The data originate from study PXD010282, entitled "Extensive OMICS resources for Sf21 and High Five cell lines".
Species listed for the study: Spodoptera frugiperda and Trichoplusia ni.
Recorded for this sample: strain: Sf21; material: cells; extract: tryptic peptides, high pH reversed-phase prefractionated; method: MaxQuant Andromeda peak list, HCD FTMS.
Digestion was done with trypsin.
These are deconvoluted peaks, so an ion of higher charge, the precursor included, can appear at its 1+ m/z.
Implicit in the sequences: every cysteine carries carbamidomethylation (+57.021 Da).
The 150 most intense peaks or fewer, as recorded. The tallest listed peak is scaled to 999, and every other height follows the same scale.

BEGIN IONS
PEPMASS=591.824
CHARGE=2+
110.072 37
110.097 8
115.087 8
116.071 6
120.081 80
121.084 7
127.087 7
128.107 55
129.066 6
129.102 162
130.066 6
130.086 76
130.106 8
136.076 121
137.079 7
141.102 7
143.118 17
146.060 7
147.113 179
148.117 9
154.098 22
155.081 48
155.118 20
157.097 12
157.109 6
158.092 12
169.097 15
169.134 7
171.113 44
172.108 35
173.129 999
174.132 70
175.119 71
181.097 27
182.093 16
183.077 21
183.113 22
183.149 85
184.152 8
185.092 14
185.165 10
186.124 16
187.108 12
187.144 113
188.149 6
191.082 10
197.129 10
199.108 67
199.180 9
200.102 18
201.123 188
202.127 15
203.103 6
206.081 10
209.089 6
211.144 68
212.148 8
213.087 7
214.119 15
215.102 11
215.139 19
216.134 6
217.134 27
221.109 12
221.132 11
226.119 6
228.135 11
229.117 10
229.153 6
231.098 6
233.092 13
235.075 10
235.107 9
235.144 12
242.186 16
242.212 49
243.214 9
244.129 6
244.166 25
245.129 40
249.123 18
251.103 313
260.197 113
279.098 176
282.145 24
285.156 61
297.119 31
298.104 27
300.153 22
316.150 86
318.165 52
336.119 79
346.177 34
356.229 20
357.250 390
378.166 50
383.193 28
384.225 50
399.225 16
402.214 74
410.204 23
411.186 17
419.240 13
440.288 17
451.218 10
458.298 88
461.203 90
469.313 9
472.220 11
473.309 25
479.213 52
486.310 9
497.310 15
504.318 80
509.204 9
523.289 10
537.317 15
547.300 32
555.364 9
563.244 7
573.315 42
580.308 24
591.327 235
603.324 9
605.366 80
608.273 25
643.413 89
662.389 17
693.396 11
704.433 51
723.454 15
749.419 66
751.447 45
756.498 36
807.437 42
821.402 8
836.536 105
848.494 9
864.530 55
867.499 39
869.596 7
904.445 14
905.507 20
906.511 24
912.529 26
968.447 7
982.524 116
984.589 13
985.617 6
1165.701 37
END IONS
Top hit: TVDYVTFPIK [almost certain]
PTMs: none
Calculated mass: 1181.6332 Da
Intensity explained: 58%
Source protein: U3 small nucleolar RNA-associated protein 14 homolog A (LOC118271868, A0A9R0D8B9)
Protein's organism: Spodoptera frugiperda
Order not shown by the fragments: T1-V2
Peak labels: 120.081 (immonium F); 121.084 (immonium F M+1); 129.102 (y1-H2O); 130.086 (y1-NH3); 130.106 (y1-H2O M+1); 136.076 (immonium Y); 137.079 (immonium Y M+1); 147.113 (y1); 148.117 (y1 M+1); 173.129 (a2); 174.132 (a2 M+1); 183.113 (b2-H2O); 183.149 (internal PI-CO); 184.152 (internal PI-CO M+1); 187.108 (internal VD-CO); 201.123 (b2); 202.127 (b2 M+1); 211.144 (internal PI); 212.148 (internal PI M+1); 215.102 (internal VD); 217.134 (internal FP-CO); 242.186 (y2-H2O); 245.129 (internal FP); 249.123 (internal TF); 251.103 (internal DY-CO); 260.197 (y2); 279.098 (internal DY); 316.150 (b3); 346.177 (internal TFP); 357.250 (y3); 378.166 (internal VDY); 451.218 (a4); 461.203 (b4-H2O); 479.213 (b4); 486.310 (y4-H2O); 504.318 (y4); 605.366 (y5); 704.433 (y6); 867.499 (y7); 982.524 (y8)